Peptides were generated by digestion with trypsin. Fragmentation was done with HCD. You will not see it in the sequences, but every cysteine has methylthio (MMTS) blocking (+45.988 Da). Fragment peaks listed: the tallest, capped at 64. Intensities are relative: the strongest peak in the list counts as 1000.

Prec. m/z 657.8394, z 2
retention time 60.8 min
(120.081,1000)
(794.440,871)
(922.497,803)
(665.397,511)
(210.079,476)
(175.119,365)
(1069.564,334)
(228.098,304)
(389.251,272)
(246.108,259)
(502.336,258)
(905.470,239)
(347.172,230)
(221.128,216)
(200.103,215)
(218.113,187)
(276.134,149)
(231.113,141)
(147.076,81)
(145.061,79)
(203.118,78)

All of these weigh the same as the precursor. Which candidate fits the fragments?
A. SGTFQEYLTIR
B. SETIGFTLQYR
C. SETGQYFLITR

Option A, SGTFQEYLTIR.

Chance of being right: 0.99
Explained peaks: y1 at 175.12 | y3 at 389.25 | y4 at 502.34 | y5 at 665.40 | y6 at 794.44 | y7 at 922.50 | y8 at 1069.56 | b2 at 145.06 | b3 at 246.11 | y7-NH3 at 905.47 | b3-H2O at 228.10 | a3 at 218.11 | int. FQ at 276.13 | Imm-F at 120.08